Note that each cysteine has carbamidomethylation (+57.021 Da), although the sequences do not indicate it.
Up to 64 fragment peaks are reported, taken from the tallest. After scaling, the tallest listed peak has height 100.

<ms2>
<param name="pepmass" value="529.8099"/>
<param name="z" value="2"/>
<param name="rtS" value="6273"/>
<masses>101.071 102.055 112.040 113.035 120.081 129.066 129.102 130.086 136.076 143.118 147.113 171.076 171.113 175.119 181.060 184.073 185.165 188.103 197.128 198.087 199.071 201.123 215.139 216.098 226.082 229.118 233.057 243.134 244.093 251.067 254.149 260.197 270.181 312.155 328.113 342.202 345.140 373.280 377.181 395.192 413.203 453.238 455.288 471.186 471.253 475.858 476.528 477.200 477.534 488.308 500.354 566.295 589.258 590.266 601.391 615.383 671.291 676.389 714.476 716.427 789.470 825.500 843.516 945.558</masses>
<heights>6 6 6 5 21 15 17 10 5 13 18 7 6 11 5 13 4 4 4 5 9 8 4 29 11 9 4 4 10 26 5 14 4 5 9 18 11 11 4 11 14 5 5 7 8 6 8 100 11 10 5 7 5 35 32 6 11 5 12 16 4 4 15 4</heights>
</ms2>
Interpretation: TNEILDILK (0.99)
PTMs: none; Molecular formula: C47H83N11O16; Error: +3.1 ppm; Explained intensity: 33%; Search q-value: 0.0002; Residues the ladder does not order: T1-N2
Identified fragments:
147.113  y1
260.197  y2
373.280  y3
488.308  y4
601.391  y5
714.476  y6
843.516  y7
216.098  b2
345.140  b3
129.102  y1-H2O
130.086  y1-NH3
825.500  y7-H2O
198.087  b2-H2O
199.071  b2-NH3
328.113  b3-NH3
188.103  a2
342.202  internal ILD
455.288  internal ILDI
102.055  imm E

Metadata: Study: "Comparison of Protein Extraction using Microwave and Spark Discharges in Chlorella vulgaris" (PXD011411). Source species: Chlorella vulgaris. Pellets bead-homogenised in TRIS/NaCl/TCEP buffer with CHAPS rinse; acetone precipitation, TCEP reduction, iodoacetamide alkylation, trypsin digestion, C18 stage-tip desalting; nano-LC reversed-phase C18 245 min gradient on Q Exactive, DDA Top10 HCD, label-free. Experimental condition: material: whole cells; treatment: spark discharge; extract: pellet; time: directly processed. The peptides result from digestion with trypsin. Run on Q Exactive, fragmented with HCD.